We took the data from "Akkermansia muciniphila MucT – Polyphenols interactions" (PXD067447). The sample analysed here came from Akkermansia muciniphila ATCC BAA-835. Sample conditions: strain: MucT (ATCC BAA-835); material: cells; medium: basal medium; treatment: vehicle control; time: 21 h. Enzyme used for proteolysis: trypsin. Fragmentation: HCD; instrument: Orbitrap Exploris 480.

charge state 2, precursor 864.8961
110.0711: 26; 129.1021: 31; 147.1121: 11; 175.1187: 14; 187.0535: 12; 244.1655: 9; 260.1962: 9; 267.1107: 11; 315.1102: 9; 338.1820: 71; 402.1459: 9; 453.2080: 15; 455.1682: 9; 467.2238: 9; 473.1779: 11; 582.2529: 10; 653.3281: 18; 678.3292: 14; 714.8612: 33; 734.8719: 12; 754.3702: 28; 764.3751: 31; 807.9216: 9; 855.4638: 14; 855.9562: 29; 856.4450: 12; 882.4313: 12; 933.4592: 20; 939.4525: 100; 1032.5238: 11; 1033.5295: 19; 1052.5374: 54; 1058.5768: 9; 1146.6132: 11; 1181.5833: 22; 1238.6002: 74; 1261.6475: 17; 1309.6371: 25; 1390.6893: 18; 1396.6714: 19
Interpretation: GATCSAGELGQTSIDYR [99%]
PTMs: none
Theoretical neutral mass: 1727.7785 Da
Precursor mass error: -0.5 ppm
Matched intensity: 55%
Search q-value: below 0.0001
Protein match: ROK family protein (Amuc_0097, B2ULP8)
Protein's organism: Akkermansia muciniphila
Observed mass: 1727.778 Da
Stretches of unproven order: G1-C4, S13-I14
Annotation:
y1 175.1187
y2 338.1820
y3 453.2080
y5 653.3281
y6 754.3702
y7 882.4313
y8 939.4525
y9 1052.5374
y10 1181.5833
y11 1238.6002
y12 1309.6371
y13 1396.6714
b4-H2O 315.1102
b5-H2O 402.1459
b6-H2O 473.1779